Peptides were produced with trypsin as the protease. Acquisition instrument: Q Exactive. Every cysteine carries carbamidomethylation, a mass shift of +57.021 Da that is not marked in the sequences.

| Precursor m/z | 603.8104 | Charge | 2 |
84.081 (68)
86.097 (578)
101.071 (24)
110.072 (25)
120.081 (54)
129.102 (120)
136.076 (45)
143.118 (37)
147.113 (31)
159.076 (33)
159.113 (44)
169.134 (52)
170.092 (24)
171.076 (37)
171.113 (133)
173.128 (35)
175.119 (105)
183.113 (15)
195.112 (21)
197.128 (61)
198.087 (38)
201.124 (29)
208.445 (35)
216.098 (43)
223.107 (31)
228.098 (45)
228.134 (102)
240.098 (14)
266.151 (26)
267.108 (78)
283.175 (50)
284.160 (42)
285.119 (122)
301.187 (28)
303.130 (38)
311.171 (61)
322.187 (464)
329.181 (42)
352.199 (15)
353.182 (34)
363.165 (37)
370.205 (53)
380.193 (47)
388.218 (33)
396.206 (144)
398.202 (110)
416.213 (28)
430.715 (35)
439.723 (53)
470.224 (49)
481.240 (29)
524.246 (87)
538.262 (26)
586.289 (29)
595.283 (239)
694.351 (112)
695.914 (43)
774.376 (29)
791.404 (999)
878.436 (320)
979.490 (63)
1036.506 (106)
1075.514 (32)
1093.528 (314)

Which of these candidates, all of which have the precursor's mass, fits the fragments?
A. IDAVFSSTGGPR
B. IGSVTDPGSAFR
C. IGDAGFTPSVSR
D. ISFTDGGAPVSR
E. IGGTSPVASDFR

E

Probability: 99%
Identified fragments:
y7: 791.404
L/I immonium: 86.097
y2: 322.187
y8: 878.436
y11: 1093.528
y5: 595.283
y7++: 396.206
b2: 171.113
y6: 694.351
b5-H2O: 398.202
y10: 1036.506
y1: 175.119
b3: 228.134
y4: 524.246
y9: 979.490
b4-H2O: 311.171
int(PV): 197.128
F immonium: 120.081
y8++: 439.723
int(PV-CO): 169.134
int(PVASD): 470.224
int(GGT): 216.098
b4: 329.181
int(SPV): 284.160
int(GGTS): 303.130
int(GGT-H2O): 198.087
a2: 143.118
y8-H2O++: 430.715
a5: 388.218
int(GT): 159.076
y11-H2O: 1075.514
y7-NH3: 774.376
y9-H2O++: 481.240
b5: 416.213
a4: 301.187
y11-H2O++: 538.262
int(SPV-H2O): 266.151